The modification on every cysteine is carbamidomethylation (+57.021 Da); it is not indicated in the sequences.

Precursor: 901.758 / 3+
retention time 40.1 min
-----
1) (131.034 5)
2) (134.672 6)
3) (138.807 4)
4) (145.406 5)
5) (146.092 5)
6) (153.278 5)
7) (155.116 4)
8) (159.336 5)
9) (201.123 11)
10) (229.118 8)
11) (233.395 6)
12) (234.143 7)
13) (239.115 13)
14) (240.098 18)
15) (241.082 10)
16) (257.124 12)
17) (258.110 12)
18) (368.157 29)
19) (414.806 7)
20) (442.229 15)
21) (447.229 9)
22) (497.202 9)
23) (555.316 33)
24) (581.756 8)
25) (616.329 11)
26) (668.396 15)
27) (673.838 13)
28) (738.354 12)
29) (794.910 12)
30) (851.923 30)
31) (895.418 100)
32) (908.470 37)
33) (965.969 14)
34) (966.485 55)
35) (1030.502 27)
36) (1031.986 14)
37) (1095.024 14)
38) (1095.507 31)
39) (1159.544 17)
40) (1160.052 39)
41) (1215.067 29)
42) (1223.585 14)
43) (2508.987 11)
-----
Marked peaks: {"y5": 447.229, "y12++": 616.329, "y13++": 673.838, "y14++": 738.354, "y15++": 794.910, "y16++": 851.923, "y17++": 908.470, "y18++": 965.969, "y19++": 1030.502, "y20++": 1095.024, "y21++": 1159.544, "y22++": 1223.585, "b2": 257.124, "y22-NH3++": 1215.067, "b2-H2O": 239.115, "b2-NH3": 240.098, "b3-NH3": 368.157, "b4-NH3": 497.202, "precursor-H2O+++": 895.418, "internal TV": 201.123, "internal DL": 229.118, "internal QE": 258.110, "y21++ 13C": 1160.052}
Candidate: QQQEEEDLNLEDRGEETVLGGGTR as its M+1 isotope [90%]
Molecular formula: C108H176N34O47
Theoretical neutral mass: 2701.2427 Da
Intensity explained: 66%
Backbone bonds with an ion: 12 of 23
Residues the ladder does not order: R13-L19, G20-R24

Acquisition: Species: Homo sapiens. Digested with trypsin. The fragmentation method was HCD.